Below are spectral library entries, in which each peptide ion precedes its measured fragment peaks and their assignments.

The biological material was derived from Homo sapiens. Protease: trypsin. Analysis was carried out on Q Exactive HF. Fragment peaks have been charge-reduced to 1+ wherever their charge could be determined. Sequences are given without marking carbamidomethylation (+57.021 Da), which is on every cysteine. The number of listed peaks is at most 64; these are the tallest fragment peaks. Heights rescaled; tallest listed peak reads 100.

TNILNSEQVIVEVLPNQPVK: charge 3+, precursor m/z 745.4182
147.113	14	y1
159.091	6	?
169.097	4	?
169.134	7	internal-PV-CO
173.129	6	?
175.119	6	?
183.113	5	?
183.149	6	?
185.165	12	internal-VI-CO
187.144	6	?
197.129	8	internal-PV
199.180	7	internal-IL-CO
201.124	9	internal-VE-CO
211.107	4	internal-VE-H2O
212.103	8	internal-PN
213.160	8	internal-VI
215.139	4	?
216.098	35	b2
227.175	5	internal-IL
228.134	6	internal-NI
229.116	15	internal-VE
242.150	4	?
258.108	5	internal-EQ
329.182	15	b3
340.160	23	internal-PNQ
341.217	4	internal-NIL
341.696	7	y6++
342.204	8	internal-IVE
343.235	17	y3
442.267	4	b4
444.209	4	internal-LNSE
450.725	5	?
454.264	6	y4-NH3
459.182	5	internal-NSEQ
556.803	4	?
557.294	6	?
558.253	5	?
585.330	4	y5
626.308	5	b6-NH3
654.313	5	?
665.359	8	y6-NH3
671.340	6	?
682.266	5	?
682.389	100	y6
684.382	4	?
686.338	4	?
720.158	4	?
784.413	5	?
795.474	22	y7
882.428	5	b8-H2O
883.419	8	b8-NH3
894.526	9	y8
895.516	5	?
900.435	17	b8
909.434	4	?
981.480	5	?
982.473	14	b9-NH3
999.503	22	b9
1005.566	4	y9-H2O
1023.574	21	y9
1112.587	6	b10
1122.655	15	y10
1123.631	9	?
1235.724	5	y11
ID confidence: near certain, 99%